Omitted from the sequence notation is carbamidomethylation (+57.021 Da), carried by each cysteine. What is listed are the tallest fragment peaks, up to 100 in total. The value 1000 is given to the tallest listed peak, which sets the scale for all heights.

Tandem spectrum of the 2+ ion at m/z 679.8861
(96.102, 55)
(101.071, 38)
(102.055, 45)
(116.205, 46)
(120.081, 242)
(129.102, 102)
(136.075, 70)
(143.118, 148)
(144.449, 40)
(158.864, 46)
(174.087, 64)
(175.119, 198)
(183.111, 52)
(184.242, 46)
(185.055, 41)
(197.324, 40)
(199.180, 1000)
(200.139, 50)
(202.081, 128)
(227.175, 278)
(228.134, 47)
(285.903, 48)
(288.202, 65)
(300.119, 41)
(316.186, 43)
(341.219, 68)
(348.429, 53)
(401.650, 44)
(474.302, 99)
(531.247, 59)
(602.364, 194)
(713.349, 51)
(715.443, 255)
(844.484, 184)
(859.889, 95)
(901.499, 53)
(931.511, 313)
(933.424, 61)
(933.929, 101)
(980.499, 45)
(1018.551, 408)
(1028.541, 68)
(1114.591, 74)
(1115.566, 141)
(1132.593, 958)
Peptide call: LINSSEIQSVLR (firm, 99%)
Elemental formula: C58H103N17O20
Bond coverage: 9 of 11
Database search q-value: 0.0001
Observed mass: 1357.758 Da
Residues whose order the peaks leave open: S9-V10
Annotation: 175.119 (y1); 288.202 (y2); 474.302 (y4); 602.364 (y5); 715.443 (y6); 844.484 (y7); 931.511 (y8); 1018.551 (y9); 1132.593 (y10); 227.175 (b2); 341.219 (b3); 1114.591 (y10-18); 1115.566 (y10-17); 199.180 (a2); 174.087 (NS-28 internal); 200.139 (IN-28 internal); 202.081 (NS internal); 228.134 (IN internal); 101.071 (Q immonium); 102.055 (E immonium)

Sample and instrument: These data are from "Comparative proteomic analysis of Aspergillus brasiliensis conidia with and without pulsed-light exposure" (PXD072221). The sample under study is from Aspergillus brasiliensis CBS 101740. Experimental condition: strain: CBS 101740; material: conidia; treatment: pulsed light; dose: 1.24 J/cm2. The protein sample was treated with trypsin for digestion. Measured on Q Exactive HF.